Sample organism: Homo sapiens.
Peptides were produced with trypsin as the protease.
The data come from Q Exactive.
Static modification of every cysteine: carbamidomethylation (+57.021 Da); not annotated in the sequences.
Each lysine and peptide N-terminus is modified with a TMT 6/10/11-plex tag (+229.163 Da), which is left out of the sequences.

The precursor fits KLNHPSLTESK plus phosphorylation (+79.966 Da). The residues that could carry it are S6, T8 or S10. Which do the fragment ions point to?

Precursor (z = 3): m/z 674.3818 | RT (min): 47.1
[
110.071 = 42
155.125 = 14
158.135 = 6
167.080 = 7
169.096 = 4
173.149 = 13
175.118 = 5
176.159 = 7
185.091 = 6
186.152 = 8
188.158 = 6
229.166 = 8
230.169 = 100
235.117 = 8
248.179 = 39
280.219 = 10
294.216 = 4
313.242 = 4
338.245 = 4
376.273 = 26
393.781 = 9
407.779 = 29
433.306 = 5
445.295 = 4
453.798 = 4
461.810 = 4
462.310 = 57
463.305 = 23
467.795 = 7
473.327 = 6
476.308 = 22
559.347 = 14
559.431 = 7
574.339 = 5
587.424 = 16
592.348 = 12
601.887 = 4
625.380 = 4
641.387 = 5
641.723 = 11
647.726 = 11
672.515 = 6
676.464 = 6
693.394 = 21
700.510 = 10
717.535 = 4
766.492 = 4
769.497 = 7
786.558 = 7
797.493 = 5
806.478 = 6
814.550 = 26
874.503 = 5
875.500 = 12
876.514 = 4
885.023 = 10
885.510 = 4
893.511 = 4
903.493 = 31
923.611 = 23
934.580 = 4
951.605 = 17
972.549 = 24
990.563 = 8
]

The peptide is KLNHPS[+79.9663]LTESK; the site is S6. The modification must be on S6, not on T8, to fit y4 at 693.394 and y5 at 806.478. The modification must be on S6, not on S10, to fit y2 at 463.305, y3 at 592.348 and y4 at 693.394.

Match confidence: 99%
Matched peaks:
230.169,cleaved tag
110.071,imm H
407.779,b3^2+
814.550,b3
376.273,y1
972.549,y7-H3PO4
923.611,a4
463.305,y2
476.308,b4^2+
693.394,y4
951.605,b4
587.424,b1
559.347,b6-H3PO4^2+
875.500,y6-H3PO4
592.348,y3
641.723,precursor-H3PO4^3+
700.510,b2
235.117,internal-HP
467.795,b4-NH3^2+
559.431,a1
786.558,a3
806.478,y5
672.515,a2
574.339,y3-H2O
294.216,b1^2+
445.295,y2-H2O
934.580,b4-NH3